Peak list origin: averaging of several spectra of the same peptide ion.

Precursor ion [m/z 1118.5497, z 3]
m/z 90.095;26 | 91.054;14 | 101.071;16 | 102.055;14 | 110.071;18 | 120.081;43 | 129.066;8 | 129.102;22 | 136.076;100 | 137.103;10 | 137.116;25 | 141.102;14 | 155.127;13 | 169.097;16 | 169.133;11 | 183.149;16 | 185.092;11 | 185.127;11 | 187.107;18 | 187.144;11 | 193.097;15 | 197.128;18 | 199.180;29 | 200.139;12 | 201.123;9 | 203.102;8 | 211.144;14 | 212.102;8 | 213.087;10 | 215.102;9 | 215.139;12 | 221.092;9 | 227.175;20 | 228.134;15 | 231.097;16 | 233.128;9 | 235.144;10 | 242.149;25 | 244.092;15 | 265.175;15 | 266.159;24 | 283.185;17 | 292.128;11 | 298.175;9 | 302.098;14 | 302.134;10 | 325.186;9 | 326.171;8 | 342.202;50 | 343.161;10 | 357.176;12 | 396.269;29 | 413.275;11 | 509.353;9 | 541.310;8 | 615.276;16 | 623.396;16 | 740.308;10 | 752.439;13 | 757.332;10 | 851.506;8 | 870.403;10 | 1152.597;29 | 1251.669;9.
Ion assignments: b2 (227.175) | b3 (342.202) | a2 (199.180) | internal AGY (292.128) | internal GED (302.098) | internal VEN (343.161) | internal ENI (357.176) | imm Q (101.071) | imm E (102.055) | imm F (120.081) | imm Y (136.076)
Likeliest peptide: LLDVPFTM(ox)ADATTLT(ac)EAGYVGEDVENIIQK(ac) [weak, 60%]

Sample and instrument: Sampled organism(s): Escherichia coli. Note that fragmentation was by HCD.